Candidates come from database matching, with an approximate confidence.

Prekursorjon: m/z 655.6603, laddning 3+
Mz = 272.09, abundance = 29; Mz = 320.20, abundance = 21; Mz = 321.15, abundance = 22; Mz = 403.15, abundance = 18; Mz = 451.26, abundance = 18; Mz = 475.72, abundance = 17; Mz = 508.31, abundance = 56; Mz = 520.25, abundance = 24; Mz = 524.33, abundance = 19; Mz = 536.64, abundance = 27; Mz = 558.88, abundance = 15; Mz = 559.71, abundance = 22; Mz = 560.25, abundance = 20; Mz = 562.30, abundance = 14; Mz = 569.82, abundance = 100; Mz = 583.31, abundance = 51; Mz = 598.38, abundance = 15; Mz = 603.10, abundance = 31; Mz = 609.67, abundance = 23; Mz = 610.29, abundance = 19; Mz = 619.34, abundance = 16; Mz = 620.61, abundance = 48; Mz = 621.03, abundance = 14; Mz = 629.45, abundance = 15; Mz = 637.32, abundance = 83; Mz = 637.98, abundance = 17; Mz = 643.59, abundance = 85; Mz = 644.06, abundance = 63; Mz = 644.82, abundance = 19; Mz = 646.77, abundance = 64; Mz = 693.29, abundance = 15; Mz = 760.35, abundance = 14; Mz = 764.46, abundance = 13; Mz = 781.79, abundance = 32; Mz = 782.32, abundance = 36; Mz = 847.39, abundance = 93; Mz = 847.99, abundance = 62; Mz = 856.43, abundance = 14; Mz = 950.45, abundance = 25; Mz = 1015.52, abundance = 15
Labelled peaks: 847.39 [y7]; 508.31 [y9^2]; 782.32 [b13^2]; 603.10 [b10^2]; 272.09 [y2]; 536.64 [y10^2]; 950.45 [b7]; 559.71 [b9^2]; 524.33 [b8^2]; 403.15 [y3]; 693.29 [b4]; 1015.52 [y9]; 760.35 [y6]; 764.46 [b5]
Likeliest peptide: [TMTpro]-TESAAEGPASTQQMPR, 99%
Bond coverage: 9 of 15; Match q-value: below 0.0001; Organism: Streptomyces formicae

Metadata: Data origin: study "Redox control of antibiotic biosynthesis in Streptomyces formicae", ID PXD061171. The biological material was derived from Streptomyces formicae. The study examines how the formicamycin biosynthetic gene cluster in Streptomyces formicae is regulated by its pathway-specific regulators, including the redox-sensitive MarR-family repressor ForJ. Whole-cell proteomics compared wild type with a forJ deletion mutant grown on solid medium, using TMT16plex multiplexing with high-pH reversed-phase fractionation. The sample: material: whole-cell biomass; medium: SFM agar; time: 5 days growth. Peptides were produced with trypsin as the protease. The peptide ions were fragmented by CID; the mass spectrometer was Orbitrap Eclipse. Low-resolution MS/MS; allow 0.5 m/z on fragment masses.